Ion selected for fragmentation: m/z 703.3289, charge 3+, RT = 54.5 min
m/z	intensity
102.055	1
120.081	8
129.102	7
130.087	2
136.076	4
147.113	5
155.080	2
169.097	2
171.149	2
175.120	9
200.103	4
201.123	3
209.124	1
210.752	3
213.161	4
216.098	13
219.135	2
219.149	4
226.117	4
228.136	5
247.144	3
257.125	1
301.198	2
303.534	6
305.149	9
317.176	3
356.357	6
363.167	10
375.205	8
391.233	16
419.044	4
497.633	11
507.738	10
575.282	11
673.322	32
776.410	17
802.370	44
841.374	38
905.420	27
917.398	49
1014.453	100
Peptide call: SQFVQVFGNSPDETAYYR, probability 0.90
Modifications: none
Calculated mass: 2106.9647 Da
Precursor error: +0.1 ppm
Explained intensity: 61%
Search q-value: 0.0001
From protein: Protein transport protein SEC23 (CHLRE_03g180850v5, A8JH39)
Location: 589-606
Protein's organism: Chlamydomonas reinhardtii
Order not shown by the fragments: S1-Q2, V4-S10, T14-Y17
Assigned peaks:
175.120  y1
673.322  y5
802.370  y6
917.398  y7
1014.453  y8
507.738  y8++
216.098  b2
363.167  b3
219.149  internal FV-CO
228.136  internal VQ
247.144  internal FV
375.205  internal QFV
102.055  imm. E
120.081  imm. F
136.076  imm. Y

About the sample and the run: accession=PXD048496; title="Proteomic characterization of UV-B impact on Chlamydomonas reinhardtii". Sample organism: Chlamydomonas reinhardtii. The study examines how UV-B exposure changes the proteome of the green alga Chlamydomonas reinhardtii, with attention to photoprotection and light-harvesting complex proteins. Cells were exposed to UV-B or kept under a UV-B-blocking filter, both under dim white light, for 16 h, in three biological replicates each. Sample conditions: material: cells, membrane-enriched pellet; treatment: control (UV-B blocked); time: 16 h; medium: High Salt Medium. Proteins were proteolysed with trypsin. Run on Q Exactive HF.